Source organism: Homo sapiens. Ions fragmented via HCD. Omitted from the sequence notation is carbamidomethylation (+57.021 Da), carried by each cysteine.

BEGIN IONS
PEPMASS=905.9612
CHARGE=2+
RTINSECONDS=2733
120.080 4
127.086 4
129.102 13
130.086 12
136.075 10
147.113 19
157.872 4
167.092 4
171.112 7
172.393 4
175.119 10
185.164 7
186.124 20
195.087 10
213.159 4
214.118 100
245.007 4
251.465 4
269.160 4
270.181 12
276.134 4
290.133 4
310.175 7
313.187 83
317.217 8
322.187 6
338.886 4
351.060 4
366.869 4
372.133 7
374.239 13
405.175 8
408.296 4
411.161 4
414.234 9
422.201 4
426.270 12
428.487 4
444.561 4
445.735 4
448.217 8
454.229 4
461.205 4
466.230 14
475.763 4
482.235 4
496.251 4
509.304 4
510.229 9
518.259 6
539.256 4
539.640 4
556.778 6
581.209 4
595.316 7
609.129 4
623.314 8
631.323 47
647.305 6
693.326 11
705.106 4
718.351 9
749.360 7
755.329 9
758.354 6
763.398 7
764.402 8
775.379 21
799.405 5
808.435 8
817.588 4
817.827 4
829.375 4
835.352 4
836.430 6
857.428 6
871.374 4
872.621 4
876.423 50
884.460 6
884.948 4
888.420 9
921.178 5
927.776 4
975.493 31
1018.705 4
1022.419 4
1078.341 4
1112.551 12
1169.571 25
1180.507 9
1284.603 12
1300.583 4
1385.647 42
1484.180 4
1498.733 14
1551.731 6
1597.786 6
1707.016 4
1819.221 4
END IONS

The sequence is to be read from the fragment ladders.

Converting the precursor at m/z 905.9612 (2+) to neutral mass gives 1809.908 Da.

The y ions, taken from the C-terminus, build up from water plus a proton (19.018):
y1 147.113: +128.095 = K
y3 317.217: +170.104 = a mass that would fit A + V, or G + L/I
y4 374.239: +57.022 = G
y6 631.323: +257.084 = a mass that would fit C(+57.02) + P, or E + Q
y7 718.351: +87.028 = S
y8 775.379: +57.028 = G
y9 876.423: +101.044 = T
y10 975.493: +99.070 = V
y11 1112.551: +137.058 = H
y12 1169.571: +57.020 = G
y13 1284.603: +115.032 = D
y14 1385.647: +101.044 = T
y15 1498.733: +113.086 = L/I
y16 1597.786: +99.053 = V
Whole peptide (MH+) minus the last y ion: 213.13 = a mass that would fit G + R, or N + V

b fragments, read from the N-terminus, starting with one proton (1.007):
b2 214.118: +213.111 = a mass that would fit G + R, or N + V
b3 313.187: +99.069 = V
b4 426.270: +113.083 = L/I
b ion 836.430: +410.160 = residues not identified by this step
b ion 1551.731: +715.301 = residues not identified by this step
End of the b ladder to MH+ - H2O: 241.17 = a mass that would fit K + L/I

Given the precursor mass, the b ion at 1551.731 and the y ion at 317.217 break bonds that are 57.03 apart: G
Given the precursor mass, the b ion at 1551.731 and the y ion at 147.113 break bonds that are 113.08 apart: L/I

Partial sequence: [213.111]VLTDGHVTGS[257.084]GGLK. L is written for L/I.

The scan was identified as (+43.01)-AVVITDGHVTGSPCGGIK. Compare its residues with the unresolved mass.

(+43.01)-AV accounts for the 213.111 gap (calc. 213.111).
PC(+57.02) accounts for the 257.084 gap (calc. 257.083).
Its calculated mass is 1809.904 Da, and the precursor gives 1809.908.

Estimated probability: 99%
Assigned peaks: 147.113 y1 +K, 317.217 y3 +GI, 374.239 y4 +G, 631.323 y6 +PC, 718.351 y7 +S, 775.379 y8 +G, 876.423 y9 +T, 975.493 y10 +V, 1112.551 y11 +H, 556.778 y11++, 1169.571 y12 +G, 1284.603 y13 +D, 1385.647 y14 +T, 693.326 y14++, 1498.733 y15 +I, 1597.786 y16 +V, 799.405 y16++, 214.118 b2 +(+43.01)-AV, 313.187 b3 +V, 426.270 b4 +I, 836.430 b8, 1551.731 b16, 129.102 y1-H2O, 130.086 y1-NH3, 758.354 y8-NH3, 509.304 b5-H2O, 186.124 a2, 808.435 a8, 167.092 int GH-CO, 171.112 int GI, 185.164 int VI-CO, 195.087 int GH, 213.159 int VI, 372.133 int PCGG, 411.161 int TDGH